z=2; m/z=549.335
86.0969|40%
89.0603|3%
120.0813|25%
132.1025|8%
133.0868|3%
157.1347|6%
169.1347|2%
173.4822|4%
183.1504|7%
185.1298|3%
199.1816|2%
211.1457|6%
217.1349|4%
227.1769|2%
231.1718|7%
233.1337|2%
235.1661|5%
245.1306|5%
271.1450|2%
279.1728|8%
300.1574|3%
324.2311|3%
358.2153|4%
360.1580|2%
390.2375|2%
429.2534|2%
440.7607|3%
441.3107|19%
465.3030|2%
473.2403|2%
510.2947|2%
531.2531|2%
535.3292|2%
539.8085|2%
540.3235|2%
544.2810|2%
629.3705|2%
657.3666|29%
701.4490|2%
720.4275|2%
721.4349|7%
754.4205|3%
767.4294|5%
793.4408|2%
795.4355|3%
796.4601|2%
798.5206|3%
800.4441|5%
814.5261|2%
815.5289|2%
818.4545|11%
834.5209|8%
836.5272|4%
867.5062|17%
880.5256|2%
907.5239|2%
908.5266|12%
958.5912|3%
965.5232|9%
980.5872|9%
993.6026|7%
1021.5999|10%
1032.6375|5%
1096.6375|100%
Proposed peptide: ALDPFIPILV
Est. probability: 0.99
Modifications: none
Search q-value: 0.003
Measured neutral mass: 1096.655 Da
Fragment matches: 86.10: L/I immonium, 120.08: F immonium, 157.13: a2, 185.13: b2, 231.17: y2, 300.16: b3, 324.23: int(IPI), 358.22: int(PFI), 360.16: int(DPF), 441.31: y4, 473.24: int(LDPF), 544.28: b5, 629.37: a6, 657.37: b6, 754.42: b7, 798.52: y7, 867.51: b8, 980.59: b9

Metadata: Biological source: Homo sapiens. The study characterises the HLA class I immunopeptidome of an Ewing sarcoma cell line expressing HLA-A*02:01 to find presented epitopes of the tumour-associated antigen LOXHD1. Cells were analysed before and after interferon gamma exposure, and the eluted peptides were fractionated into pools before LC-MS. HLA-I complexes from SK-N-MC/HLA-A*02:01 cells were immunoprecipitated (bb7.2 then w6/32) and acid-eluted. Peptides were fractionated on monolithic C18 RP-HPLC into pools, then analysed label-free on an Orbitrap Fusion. Conditions of this sample: run type: fraction series; strain: SK-N-MC expressing HLA-A*02:01; material: cells; health: Ewing sarcoma; treatment: untreated; extract: HLA class I peptides (bb7.2 immunoprecipitation); fraction: 7. Digestion enzyme: none used. For these measurements the instrument was Orbitrap Fusion.